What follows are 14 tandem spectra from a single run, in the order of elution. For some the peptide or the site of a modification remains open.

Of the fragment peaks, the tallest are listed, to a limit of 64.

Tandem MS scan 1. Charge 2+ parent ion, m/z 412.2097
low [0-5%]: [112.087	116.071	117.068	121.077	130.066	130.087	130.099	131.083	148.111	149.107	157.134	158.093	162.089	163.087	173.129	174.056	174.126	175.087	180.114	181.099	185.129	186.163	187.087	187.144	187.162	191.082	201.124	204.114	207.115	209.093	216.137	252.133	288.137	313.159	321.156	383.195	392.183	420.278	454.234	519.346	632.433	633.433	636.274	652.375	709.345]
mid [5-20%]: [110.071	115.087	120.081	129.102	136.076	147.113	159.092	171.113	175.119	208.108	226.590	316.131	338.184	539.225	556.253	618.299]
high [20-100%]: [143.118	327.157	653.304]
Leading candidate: not identified

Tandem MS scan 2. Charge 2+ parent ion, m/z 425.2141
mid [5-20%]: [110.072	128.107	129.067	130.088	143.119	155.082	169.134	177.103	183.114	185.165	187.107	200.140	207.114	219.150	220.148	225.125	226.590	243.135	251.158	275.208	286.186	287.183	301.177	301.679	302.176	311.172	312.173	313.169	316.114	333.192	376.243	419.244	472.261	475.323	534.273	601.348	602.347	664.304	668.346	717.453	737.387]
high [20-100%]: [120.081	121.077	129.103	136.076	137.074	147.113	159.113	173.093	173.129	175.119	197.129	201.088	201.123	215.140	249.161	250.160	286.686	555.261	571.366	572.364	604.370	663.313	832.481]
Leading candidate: SVEDMLR (prob. 65%)
Fragment assignments:
a_2: 159.113
y_5: 663.313
y_1: 175.119
b_2: 187.107
y_3: 419.244
y_4: 534.273

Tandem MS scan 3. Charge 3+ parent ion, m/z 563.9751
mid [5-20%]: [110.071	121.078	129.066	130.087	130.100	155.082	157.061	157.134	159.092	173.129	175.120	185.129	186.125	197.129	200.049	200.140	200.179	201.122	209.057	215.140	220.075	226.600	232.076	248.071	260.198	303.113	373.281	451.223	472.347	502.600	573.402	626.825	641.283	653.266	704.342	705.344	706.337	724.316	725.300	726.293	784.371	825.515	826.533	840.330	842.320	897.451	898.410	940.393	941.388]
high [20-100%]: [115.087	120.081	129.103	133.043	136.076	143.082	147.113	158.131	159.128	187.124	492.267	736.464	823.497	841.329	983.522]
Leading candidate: IAPGVGANLLGQHSAER (prob. 70%)
Fragment assignments:
y_1: 175.120
a_2: 157.134
y_7: 784.371
y_15+++: 502.600
imm. H: 110.071
b_2: 185.129
y_8: 897.451
y_12++: 626.825

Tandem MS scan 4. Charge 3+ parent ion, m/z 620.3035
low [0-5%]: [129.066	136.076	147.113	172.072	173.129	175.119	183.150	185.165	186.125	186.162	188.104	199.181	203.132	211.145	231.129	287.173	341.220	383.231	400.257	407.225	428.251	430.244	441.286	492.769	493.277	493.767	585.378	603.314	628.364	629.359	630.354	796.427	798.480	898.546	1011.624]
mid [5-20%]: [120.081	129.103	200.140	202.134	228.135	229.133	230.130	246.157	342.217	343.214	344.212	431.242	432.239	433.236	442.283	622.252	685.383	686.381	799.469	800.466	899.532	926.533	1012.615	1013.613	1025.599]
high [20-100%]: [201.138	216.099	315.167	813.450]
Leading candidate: none found
Some peaks fit a peptide that may have been co-isolated: TNVIPIIEDAR, 2+, precursor 620.85. Ions: y_1 175.119, b_2 216.099, y_2 246.157, b_3 315.167, b_4 428.251, y_5 603.314, y_7 813.450, y_8 926.533, y_9 1025.599

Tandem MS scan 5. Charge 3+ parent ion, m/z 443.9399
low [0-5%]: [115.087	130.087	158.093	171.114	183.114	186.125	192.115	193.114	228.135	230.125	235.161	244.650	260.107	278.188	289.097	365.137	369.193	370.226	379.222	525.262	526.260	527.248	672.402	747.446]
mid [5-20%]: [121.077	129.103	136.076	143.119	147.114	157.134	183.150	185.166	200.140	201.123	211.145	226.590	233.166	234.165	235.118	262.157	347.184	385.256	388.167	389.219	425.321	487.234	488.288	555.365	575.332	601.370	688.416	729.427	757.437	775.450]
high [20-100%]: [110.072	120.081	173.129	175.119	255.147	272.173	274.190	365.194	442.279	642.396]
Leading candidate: KIIFPRFGVPR (prob. 65%)
Fragment assignments:
imm. F: 120.081
y_2: 272.173
y_2-NH3: 255.147
y_1: 175.119
y_5: 575.332
y_8++: 488.288
y_10++: 601.370
y_3++: 186.125
y_1-NH3: 158.093
Probable co-eluting peptide: VC(cam)QVIGAIVDVR, 3+, precursor 443.58. Ions: b_2 260.107, y_2 274.190, b_3 388.167, y_3 389.219, b_4 487.234, y_7 729.427

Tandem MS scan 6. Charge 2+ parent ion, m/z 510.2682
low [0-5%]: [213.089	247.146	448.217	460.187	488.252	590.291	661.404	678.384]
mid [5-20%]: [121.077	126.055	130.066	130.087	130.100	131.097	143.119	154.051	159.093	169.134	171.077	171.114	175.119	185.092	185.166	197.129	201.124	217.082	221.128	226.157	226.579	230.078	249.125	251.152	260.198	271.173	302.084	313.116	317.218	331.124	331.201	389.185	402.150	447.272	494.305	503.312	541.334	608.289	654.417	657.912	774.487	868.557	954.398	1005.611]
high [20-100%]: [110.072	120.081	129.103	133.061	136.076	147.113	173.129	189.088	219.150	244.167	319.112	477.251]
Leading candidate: unassigned

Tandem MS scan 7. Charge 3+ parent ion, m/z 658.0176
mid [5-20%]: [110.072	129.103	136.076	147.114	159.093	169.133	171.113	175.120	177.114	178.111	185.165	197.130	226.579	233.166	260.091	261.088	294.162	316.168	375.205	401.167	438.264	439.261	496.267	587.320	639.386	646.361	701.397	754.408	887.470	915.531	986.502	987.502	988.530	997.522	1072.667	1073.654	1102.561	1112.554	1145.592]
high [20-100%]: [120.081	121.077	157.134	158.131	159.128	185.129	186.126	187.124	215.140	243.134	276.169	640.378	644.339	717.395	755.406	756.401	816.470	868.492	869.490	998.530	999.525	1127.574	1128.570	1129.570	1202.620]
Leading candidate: not identified

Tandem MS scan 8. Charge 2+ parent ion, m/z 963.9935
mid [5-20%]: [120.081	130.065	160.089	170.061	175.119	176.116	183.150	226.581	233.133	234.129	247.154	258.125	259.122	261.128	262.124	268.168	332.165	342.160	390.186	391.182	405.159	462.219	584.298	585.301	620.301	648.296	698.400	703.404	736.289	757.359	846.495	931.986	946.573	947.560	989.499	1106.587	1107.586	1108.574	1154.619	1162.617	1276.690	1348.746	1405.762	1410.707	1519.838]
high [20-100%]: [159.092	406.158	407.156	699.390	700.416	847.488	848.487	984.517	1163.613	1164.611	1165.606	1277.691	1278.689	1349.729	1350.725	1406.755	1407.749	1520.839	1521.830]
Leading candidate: not identified

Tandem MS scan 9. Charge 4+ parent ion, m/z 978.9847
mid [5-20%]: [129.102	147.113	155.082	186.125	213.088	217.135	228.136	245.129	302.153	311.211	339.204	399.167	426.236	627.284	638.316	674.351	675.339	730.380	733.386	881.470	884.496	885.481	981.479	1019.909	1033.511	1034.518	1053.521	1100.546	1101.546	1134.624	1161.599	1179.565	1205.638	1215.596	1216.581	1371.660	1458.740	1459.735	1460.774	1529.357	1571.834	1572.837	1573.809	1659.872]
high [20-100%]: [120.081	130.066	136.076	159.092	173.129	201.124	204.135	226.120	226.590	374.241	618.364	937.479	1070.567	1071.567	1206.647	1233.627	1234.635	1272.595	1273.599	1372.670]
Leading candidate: no confident match

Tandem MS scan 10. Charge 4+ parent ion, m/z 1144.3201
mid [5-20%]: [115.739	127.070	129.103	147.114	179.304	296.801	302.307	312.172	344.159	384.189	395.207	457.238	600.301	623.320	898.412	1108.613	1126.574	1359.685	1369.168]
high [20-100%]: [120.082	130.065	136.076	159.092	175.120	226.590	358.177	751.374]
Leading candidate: not identified

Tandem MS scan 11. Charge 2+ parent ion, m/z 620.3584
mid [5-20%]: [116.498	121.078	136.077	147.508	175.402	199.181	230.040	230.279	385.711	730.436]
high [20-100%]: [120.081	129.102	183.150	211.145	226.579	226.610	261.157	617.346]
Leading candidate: no peptide assigned

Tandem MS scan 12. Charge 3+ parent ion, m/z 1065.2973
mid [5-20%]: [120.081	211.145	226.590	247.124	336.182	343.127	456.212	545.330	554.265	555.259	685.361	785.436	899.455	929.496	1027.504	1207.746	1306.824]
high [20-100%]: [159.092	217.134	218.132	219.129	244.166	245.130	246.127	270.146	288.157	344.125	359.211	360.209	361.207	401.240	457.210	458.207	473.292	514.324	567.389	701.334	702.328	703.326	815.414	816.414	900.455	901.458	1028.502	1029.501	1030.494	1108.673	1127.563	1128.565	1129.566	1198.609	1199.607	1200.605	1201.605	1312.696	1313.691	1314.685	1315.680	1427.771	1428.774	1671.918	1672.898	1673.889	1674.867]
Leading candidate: STVLIYGGGAIVAVWLSSIVVGAINSVPLLPK (prob. 90%)
Fragment assignments:
y_5: 567.389
y_2: 244.166
b_4: 401.240
b_3-H2O: 270.146
y_11: 1108.673
imm. W: 159.092
b_5: 514.324
b_3: 288.157
y_13: 1306.824
y_12: 1207.746

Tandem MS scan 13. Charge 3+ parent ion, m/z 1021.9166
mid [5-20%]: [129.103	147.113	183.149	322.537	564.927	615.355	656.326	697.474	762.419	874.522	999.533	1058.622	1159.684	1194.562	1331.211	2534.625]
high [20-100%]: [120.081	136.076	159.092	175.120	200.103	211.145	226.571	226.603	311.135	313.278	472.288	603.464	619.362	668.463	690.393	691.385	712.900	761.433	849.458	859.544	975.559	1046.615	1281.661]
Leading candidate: MGIDGLSIGTILLTGFITTLATLAAFPVTR (prob. 90%)
Fragment assignments:
imm. F: 120.081
y_10: 1046.615
y_7: 761.433
y_6: 690.393
y_9: 975.559
y_4: 472.288
y_5: 619.362
y_1: 175.120
y_11: 1159.684
y_8: 874.522

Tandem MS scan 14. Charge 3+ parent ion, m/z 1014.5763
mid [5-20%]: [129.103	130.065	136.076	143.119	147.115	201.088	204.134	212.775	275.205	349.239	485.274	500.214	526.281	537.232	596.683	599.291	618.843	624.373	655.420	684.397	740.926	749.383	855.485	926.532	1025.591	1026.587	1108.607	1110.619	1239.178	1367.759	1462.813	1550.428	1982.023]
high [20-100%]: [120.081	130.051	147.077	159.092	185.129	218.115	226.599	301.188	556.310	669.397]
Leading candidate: GGVTGLAIWAVTLAGILAGGALLVYNTSALAQ (prob. 90%)
Fragment assignments:
y_1: 147.077
y_2: 218.115
y_1-NH3: 130.051
imm. W: 159.092
b_7: 556.310
b_8: 669.397
int(LA): 185.129
y_2-NH3: 201.088
imm. Y: 136.076
b_6: 485.274
b_9: 855.485
b_15: 1367.759
b_12-H2O: 1108.607
b_11 iso1: 1026.587
b_11: 1025.591

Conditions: This one is from Arabidopsis thaliana. Thylakoid proteins reduced (TCEP), alkylated (iodoacetamide), trypsin in-solution digest, C18 desalting; nano-LC (Ultimate 3000, PepMap C18) on Orbitrap Exploris 240 with a long acetonitrile gradient; 15N metabolic labelling for turnover. Sample conditions: strain: Col-0; genotype: wild type; treatment: 15N metabolic labelling. The proteins were cleaved with trypsin. The mass spectrometer used was Orbitrap Exploris 240, with HCD as the fragmentation method.